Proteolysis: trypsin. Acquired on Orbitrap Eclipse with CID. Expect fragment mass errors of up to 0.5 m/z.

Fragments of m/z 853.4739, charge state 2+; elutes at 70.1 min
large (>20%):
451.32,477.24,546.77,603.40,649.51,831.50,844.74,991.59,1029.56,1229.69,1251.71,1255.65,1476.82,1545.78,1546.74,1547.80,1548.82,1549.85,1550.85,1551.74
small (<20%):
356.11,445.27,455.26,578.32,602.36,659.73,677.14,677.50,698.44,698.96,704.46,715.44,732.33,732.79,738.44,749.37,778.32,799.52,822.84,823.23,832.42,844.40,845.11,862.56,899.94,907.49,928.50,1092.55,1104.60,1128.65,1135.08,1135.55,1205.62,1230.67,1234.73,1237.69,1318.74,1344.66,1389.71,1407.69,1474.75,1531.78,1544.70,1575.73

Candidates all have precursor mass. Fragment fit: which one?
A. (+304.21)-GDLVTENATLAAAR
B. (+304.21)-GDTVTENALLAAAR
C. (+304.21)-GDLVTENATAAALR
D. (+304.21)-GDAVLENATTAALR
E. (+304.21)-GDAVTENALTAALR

The peptide is (+304.21)-GDTVTENALLAAAR (B). The b and y ions that match come to 9 for A, 16 for B, 7 for C, 4 for D and 6 for E.

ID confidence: 99%
Assigned peaks: 799.52 y8; 928.50 y9; 1029.56 y10; 1128.65 y11; 1229.69 y12; 1344.66 y13; 477.24 b2; 578.32 b3; 677.50 b4; 778.32 b5; 907.49 b6; 1092.55 b8; 1205.62 b9; 1318.74 b10; 1389.71 b11; 1531.78 b13; 844.74 precursor-H2O++; 1230.67 y12 isotope